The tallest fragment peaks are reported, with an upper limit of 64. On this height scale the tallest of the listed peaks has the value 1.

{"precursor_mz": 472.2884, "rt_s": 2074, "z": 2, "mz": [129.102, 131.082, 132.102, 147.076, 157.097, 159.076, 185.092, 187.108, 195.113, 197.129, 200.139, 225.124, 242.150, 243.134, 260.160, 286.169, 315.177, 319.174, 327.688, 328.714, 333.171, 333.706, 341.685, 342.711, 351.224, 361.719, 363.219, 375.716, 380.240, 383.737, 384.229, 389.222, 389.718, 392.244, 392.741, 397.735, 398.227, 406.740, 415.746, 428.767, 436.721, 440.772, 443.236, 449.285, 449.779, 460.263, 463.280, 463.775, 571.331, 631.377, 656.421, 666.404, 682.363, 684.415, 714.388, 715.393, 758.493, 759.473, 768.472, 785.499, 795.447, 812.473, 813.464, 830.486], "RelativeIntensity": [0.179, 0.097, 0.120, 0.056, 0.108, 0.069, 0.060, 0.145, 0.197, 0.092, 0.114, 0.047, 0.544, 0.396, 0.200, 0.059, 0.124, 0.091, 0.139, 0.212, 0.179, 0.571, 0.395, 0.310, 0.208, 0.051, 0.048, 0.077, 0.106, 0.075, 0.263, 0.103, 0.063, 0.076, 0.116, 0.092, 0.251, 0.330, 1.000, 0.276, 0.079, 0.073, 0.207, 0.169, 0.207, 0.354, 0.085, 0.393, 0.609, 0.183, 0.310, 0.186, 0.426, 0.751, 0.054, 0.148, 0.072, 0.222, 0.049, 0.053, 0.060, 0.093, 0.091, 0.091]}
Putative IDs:
#1 SARQKLQL (99%)
Formula: C40H74N14O12; Theoretical neutral mass: 942.5611 Da; Mass error: +1.3 ppm; Cleavages seen: 6 of 7; Protein: Myosin-9 (MYH9, P35579); Taxon: Homo sapiens; Observed mass: 942.562 Da; Order taken from the database: S1-A2
Peak annotations:
132.102  y1
260.160  y2
785.499  y6
159.076  b2
315.177  b3
443.236  b4
571.331  b5
286.169  b5²⁺
684.415  b6
342.711  b6²⁺
812.473  b7
406.740  b7²⁺
242.150  y2-H2O
243.134  y2-NH3
768.472  y6-NH3
666.404  b6-H2O
333.706  b6-H2O²⁺
795.447  b7-NH3
397.735  b7-H2O²⁺
398.227  b7-NH3²⁺
131.082  a2
656.421  a6
463.280  precursor-H2O²⁺
463.775  precursor-NH3²⁺

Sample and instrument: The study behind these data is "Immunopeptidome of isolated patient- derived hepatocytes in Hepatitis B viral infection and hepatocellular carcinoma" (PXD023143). Sample source (organism): Homo sapiens. Sample details: extract: HLA-I bound peptides (immunoprecipitation). Digestion enzyme: none used. Data were collected with HCD fragmentation on Orbitrap Fusion Lumos.